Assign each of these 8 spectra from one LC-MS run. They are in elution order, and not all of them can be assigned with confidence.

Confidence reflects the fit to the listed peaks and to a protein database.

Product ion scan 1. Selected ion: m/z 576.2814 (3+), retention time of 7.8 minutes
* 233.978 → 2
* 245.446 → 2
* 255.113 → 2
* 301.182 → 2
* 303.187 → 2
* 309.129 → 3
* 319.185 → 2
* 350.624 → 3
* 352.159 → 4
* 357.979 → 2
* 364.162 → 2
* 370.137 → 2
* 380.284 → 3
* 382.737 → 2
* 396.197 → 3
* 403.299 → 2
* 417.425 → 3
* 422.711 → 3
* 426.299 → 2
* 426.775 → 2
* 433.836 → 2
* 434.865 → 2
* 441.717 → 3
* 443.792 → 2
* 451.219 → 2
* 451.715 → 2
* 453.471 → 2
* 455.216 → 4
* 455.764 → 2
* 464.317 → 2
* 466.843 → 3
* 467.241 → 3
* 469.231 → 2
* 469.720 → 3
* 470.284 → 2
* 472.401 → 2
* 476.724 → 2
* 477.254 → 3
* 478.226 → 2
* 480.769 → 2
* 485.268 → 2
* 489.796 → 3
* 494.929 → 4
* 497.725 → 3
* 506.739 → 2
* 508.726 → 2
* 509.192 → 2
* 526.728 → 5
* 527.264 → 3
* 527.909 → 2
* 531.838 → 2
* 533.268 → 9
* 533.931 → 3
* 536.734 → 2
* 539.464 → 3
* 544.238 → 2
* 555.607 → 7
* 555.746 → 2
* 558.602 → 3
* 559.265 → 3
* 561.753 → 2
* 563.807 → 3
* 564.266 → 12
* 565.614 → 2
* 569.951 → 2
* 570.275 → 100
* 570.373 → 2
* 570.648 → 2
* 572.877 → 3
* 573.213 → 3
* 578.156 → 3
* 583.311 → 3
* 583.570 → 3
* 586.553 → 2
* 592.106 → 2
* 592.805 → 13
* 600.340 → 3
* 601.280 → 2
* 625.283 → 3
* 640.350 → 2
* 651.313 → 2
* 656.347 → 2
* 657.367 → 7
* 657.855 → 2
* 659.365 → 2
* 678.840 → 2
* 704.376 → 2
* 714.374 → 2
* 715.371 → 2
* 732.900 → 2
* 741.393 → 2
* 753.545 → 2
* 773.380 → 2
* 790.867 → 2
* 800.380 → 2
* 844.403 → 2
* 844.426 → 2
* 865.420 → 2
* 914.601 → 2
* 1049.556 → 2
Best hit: [Carbamidomethyl]-EDGNKPGKEDGNKPGK
Confidence: 20%
Runners-up: EDGNKPGK[Carbamidomethyl]EDGNKPGK, 5%
Fragment matches (first sequence): y3 (301.182) | y8 2+ (422.711) | b9-H2O 2+ (497.725) | b9 2+ (506.739) | b10-NH3 2+ (555.746) | y11 2+ (563.807) | prec-H2O 3+ (570.275) | y6-NH3 (583.311) | y6 (600.340) | y14-H2O 2+ (704.376) | y7 (715.371) | b15 2+ (790.867) | y8 (844.426) | b8-H2O (865.420)

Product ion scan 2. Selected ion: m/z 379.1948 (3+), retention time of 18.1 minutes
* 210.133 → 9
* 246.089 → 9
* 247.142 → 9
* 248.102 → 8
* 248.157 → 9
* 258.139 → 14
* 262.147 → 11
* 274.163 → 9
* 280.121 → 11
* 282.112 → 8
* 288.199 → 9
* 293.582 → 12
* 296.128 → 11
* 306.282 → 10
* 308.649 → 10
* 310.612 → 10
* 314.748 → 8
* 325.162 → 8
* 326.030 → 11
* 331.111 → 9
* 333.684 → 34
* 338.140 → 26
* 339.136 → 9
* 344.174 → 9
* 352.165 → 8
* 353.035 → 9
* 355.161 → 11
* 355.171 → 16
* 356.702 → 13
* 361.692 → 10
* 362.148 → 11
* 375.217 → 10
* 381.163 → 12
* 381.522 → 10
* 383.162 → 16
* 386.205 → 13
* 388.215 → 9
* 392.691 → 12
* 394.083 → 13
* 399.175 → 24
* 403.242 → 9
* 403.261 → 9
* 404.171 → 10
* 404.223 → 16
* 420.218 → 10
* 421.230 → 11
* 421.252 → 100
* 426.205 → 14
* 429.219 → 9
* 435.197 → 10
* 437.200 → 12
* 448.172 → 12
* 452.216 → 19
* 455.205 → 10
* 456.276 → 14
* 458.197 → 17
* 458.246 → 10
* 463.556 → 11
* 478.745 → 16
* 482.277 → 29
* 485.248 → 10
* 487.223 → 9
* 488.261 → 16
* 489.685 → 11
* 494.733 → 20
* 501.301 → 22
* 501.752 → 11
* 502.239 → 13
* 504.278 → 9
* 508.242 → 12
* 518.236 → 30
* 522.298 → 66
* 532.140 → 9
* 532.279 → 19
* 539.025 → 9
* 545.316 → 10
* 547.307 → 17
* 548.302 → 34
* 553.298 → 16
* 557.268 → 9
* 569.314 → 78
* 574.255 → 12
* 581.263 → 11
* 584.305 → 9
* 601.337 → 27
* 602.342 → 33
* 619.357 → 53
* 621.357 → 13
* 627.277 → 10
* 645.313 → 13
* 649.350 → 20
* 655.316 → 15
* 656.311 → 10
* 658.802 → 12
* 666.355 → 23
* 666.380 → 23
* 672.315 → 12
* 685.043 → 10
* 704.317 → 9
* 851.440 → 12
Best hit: HFNAPSH[Carbamidomethyl]IR
Confidence: 90%
Runners-up: none
Fragment matches: y2 (288.199) | y5 2+ (333.684) | b3-H2O (381.163) | b3 (399.175) | y3 (482.277) | y4 (569.314) | y5-NH3 (649.350) | y5 (666.355) | y7 (851.440)

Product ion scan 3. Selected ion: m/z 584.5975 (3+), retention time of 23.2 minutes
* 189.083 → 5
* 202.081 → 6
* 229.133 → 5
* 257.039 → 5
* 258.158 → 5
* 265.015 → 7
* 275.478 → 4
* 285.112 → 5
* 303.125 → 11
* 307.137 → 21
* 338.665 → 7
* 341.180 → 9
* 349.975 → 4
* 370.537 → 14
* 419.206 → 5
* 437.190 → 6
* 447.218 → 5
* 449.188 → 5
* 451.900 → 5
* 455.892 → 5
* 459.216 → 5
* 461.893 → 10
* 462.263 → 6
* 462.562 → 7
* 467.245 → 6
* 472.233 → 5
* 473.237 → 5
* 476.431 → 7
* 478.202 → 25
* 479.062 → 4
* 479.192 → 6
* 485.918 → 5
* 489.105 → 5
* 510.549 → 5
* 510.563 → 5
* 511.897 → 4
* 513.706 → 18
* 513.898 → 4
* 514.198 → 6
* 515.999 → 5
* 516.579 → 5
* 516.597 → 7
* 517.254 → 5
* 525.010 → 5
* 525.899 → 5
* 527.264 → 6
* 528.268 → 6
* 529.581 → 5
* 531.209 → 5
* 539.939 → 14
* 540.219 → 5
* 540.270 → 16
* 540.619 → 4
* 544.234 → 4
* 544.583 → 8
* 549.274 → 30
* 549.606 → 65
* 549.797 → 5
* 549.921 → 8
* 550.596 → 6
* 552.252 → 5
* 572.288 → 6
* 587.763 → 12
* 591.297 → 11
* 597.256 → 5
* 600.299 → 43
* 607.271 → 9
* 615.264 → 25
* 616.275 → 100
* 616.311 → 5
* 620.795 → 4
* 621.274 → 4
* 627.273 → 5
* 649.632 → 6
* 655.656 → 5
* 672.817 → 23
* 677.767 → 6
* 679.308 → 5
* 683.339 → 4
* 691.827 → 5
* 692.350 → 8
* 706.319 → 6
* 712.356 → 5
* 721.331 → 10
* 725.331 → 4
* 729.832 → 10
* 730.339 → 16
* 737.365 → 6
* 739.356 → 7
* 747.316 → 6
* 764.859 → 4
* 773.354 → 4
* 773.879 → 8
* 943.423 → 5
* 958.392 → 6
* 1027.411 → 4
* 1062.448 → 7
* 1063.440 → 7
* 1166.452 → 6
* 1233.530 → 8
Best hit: TSNIGLSM[Carbamidomethyl]EFHGNC[Carbamidomethyl]K
Confidence: 25%
Runners-up: TSNIGLSME[Carbamidomethyl]FHGNC[Carbamidomethyl]K, 10%
Fragment matches (first sequence): b2 (189.083) | b3-H2O (285.112) | b3 (303.125) | y2 (307.137) | y7-H2O 2+ (437.190) | b5 (473.237) | y4 (478.202) | y8-H2O 2+ (531.209) | y8 2+ (540.219) | y5 (615.264) | y12 2+ (725.331) | y13-H2O 2+ (773.354) | y9 (1166.452)

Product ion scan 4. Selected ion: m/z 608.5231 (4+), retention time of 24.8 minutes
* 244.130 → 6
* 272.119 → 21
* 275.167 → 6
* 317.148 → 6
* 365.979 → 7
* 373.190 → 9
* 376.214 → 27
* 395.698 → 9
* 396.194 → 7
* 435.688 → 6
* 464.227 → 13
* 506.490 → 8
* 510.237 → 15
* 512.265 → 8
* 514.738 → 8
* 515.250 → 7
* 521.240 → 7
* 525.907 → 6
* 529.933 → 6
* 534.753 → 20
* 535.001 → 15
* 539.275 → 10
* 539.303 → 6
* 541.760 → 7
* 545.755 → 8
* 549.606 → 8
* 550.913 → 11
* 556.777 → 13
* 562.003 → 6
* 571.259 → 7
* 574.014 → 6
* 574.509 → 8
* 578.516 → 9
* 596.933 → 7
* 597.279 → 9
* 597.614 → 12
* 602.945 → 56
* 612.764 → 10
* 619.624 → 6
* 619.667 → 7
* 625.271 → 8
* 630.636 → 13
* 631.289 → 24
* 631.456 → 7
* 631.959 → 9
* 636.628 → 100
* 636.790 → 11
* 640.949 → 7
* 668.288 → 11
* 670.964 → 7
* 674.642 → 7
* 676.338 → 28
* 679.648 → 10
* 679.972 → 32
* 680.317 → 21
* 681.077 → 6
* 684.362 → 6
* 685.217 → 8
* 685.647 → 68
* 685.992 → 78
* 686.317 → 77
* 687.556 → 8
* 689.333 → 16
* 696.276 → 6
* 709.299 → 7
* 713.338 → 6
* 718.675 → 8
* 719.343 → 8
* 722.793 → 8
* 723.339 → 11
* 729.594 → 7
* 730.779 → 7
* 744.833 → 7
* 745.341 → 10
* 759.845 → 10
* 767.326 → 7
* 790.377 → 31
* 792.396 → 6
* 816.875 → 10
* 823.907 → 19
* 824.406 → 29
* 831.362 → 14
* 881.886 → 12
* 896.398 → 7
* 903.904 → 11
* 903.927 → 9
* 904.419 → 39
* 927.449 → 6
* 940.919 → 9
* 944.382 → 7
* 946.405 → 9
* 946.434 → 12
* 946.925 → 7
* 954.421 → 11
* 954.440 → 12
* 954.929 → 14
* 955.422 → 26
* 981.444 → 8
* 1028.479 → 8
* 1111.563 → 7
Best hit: unassigned

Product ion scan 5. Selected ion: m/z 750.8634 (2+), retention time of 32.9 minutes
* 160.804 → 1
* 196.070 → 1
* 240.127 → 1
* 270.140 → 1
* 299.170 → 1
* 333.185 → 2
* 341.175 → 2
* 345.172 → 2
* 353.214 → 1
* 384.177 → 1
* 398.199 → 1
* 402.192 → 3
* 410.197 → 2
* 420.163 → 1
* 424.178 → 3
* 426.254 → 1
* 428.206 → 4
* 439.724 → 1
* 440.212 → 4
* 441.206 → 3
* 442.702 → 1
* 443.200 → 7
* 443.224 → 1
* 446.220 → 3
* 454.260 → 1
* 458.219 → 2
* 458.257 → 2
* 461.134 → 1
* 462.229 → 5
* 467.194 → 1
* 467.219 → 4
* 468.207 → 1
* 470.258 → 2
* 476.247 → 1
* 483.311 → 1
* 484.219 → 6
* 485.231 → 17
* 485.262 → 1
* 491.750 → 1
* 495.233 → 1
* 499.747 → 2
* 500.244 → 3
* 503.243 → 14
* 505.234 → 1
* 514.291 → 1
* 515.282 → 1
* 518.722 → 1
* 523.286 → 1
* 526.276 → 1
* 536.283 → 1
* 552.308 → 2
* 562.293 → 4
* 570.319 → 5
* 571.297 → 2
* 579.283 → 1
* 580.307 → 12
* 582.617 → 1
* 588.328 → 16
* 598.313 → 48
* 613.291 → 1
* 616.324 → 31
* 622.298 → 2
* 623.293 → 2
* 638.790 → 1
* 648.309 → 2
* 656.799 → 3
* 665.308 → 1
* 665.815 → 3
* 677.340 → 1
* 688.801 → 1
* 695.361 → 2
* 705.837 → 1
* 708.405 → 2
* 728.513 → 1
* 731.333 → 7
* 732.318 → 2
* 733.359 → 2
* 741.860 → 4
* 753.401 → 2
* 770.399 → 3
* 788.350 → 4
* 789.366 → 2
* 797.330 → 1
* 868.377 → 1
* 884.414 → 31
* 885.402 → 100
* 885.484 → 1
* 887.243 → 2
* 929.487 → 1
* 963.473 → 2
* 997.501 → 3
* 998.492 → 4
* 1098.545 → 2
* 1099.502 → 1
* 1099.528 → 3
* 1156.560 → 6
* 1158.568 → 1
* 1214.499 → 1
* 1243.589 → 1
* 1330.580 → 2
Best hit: GLSSGTLPGPGN[Deamidated]EASR
Confidence: 95%
Runners-up: none
Fragment matches: y3 (333.185) | b4 (345.172) | b5 (402.192) | internal-PGPGN[Deamidated] (424.178) | y9 2+ (443.200) | y4 (462.229) | b6-H2O (485.231) | y10 2+ (499.747) | b6 (503.243) | a7 (588.328) | b7-H2O (598.313) | y13-H2O 2+ (613.291) | b7 (616.324) | y13 2+ (622.298) | y14-H2O 2+ (656.799) | y14 2+ (665.815) | b8-H2O (695.361) | y7 (731.333) | prec-H2O 2+ (741.860) | b9 (770.399) | y8 (788.350) | y9-NH3 (868.377) | y9 (885.402) | y10 (998.492) | y11 (1099.528) | y12 (1156.560) | y13 (1243.589)

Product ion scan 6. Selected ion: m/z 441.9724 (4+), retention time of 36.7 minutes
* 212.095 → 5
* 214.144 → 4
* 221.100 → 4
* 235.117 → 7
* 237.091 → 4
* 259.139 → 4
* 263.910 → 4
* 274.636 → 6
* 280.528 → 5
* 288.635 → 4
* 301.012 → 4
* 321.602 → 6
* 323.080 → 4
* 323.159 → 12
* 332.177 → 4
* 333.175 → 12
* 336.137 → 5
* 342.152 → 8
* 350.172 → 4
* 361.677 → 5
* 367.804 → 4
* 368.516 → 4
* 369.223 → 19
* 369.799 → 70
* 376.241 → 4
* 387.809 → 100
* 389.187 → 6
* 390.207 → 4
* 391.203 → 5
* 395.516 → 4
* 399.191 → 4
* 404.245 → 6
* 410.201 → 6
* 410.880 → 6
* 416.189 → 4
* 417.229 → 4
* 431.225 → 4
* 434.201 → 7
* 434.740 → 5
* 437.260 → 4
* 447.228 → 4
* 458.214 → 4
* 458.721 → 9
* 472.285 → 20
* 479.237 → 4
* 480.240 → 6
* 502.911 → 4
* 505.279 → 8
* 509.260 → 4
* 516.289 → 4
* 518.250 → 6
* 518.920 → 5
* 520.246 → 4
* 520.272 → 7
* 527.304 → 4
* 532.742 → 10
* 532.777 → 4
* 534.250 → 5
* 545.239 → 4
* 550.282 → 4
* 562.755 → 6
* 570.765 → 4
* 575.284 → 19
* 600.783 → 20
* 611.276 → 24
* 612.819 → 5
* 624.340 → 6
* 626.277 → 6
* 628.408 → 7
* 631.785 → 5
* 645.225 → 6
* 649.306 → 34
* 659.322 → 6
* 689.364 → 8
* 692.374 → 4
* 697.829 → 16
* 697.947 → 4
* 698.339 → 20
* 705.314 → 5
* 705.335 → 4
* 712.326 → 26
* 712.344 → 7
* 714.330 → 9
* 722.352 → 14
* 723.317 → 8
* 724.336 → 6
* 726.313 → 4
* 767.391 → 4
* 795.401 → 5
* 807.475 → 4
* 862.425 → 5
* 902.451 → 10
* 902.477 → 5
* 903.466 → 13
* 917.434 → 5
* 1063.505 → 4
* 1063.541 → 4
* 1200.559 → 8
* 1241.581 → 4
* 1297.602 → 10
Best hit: VLSAPPHFH[Carbamidomethyl]FGQTNR
Confidence: 75%
Runners-up: none
Fragment matches: y6 2+ (361.677) | y3 (390.207) | y7 2+ (458.721) | y13 3+ (518.250) | y5 (575.284) | y9 2+ (600.783) | y10 2+ (649.306) | y11 2+ (697.829) | y6-NH3 (705.335) | y6 (722.352) | y12-H2O 2+ (724.336) | y8 (1063.505) | y9 (1200.559) | y10 (1297.602)

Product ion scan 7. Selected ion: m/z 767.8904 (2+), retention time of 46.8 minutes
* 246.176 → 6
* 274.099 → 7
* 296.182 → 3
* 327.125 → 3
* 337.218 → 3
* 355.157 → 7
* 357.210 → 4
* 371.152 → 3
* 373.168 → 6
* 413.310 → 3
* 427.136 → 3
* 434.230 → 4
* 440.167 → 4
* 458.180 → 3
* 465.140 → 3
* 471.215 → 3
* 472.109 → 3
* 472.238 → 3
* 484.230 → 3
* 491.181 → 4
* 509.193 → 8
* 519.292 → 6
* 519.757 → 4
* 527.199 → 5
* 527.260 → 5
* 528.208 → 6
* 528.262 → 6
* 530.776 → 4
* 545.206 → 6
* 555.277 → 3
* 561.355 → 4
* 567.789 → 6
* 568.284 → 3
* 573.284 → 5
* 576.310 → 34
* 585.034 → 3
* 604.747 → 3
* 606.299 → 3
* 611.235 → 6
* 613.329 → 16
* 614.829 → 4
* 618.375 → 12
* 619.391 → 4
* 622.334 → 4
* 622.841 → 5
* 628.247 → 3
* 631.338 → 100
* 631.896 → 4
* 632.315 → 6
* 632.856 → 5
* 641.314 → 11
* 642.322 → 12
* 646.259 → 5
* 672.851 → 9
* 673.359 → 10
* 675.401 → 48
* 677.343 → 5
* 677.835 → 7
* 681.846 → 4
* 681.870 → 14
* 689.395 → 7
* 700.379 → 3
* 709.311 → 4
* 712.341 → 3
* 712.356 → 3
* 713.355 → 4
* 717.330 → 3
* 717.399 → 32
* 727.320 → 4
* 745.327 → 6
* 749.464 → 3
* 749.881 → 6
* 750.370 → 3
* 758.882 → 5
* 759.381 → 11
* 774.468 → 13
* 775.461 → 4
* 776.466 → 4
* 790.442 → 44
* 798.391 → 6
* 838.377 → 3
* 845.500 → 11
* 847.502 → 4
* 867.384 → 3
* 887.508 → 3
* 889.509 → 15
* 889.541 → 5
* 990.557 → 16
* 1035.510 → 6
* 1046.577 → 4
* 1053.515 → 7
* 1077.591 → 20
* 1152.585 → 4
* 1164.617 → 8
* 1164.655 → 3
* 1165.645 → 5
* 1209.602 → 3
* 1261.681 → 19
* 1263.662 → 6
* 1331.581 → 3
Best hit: GDTPSSTVTLGC[Carbamidomethyl]LVK
Confidence: 99%
Runners-up: none
Fragment matches: y2 (246.176) | b3 (274.099) | b4 (371.152) | internal-TPSS (373.168) | b5-H2O (440.167) | b5 (458.180) | internal-PSSTV (472.238) | y4 (519.292) | b6-H2O (527.199) | internal-PSSTVT (573.284) | y5 (576.310) | y12-H2O 2+ (622.334) | y12-H2O 2+ isotope (622.841) | b7-H2O (628.247) | y12 2+ (631.338) | b7 (646.259) | y13-H2O 2+ (672.851) | y13-H2O 2+ isotope (673.359) | y13 2+ (681.870) | y6 (689.395) | a8 (717.330) | b8-H2O (727.320) | b8 (745.327) | prec-H2O 2+ (758.882) | prec-NH3 2+ (759.381) | y7 (790.442) | y8 (889.509) | y9 (990.557) | y10 (1077.591) | y11 (1164.617) | y12 (1261.681)

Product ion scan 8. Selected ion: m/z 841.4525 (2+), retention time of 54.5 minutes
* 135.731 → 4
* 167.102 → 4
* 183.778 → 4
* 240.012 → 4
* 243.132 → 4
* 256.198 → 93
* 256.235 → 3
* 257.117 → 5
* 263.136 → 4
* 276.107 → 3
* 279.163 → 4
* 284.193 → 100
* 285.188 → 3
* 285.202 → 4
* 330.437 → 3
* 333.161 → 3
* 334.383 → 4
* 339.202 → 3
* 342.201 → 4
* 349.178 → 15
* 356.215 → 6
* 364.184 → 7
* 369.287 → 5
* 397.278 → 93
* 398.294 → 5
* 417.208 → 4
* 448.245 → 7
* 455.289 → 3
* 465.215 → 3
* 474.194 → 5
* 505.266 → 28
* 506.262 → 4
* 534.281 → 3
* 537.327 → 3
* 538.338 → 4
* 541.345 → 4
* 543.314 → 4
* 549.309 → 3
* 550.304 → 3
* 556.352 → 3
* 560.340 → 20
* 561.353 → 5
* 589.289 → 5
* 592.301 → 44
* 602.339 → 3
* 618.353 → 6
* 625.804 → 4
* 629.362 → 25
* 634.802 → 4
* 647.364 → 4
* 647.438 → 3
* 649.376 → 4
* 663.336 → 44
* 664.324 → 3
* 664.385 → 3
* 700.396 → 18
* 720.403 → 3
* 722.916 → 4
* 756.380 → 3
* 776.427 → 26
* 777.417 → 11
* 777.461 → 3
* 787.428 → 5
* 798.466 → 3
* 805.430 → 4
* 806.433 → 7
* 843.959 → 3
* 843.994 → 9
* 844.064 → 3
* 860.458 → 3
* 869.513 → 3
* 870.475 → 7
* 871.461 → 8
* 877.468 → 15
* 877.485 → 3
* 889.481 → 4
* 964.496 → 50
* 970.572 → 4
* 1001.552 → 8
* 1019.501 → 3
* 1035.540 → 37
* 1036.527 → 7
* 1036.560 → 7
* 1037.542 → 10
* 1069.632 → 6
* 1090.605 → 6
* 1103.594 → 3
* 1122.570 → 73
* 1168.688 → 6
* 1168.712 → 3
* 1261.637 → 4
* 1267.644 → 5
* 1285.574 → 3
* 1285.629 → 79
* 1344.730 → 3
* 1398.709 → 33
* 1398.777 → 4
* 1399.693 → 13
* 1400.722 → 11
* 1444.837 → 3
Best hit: [Carbamidomethyl]-LLIYSASTLASGVSSR
Confidence: 70%
Runners-up: none
Fragment matches: a2 (256.198) | b2 (284.193) | y3 (349.178) | internal-IYS (364.184) | a3 (369.287) | b3 (397.278) | y4 (448.245) | y5 (505.266) | b4 (560.340) | y6 (592.301) | b5-H2O (629.362) | y13-NH3 2+ (634.802) | b5 (647.364) | y7 (663.336) | b6-H2O (700.396) | y8 (776.427) | b7-H2O (787.428) | b7 (805.430) | y9 (877.468) | y10 (964.496) | b9-H2O (1001.552) | y11 (1035.540) | b10 (1090.605) | y12 (1122.570) | y13 (1285.629) | y14 (1398.709)

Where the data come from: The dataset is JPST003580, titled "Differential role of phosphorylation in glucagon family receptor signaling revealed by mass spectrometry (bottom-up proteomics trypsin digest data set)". Sample species: Homo sapiens. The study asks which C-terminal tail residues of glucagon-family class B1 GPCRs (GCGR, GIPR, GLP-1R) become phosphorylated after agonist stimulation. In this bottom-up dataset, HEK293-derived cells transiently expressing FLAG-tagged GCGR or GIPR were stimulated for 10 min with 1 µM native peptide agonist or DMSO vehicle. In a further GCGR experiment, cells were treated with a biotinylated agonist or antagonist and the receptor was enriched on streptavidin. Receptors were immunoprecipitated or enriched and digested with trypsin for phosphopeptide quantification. Recorded for this sample: strain: FreeStyle 293-F; material: cells; treatment: vehicle (DMSO); time: 10 min. Proteins were digested with trypsin.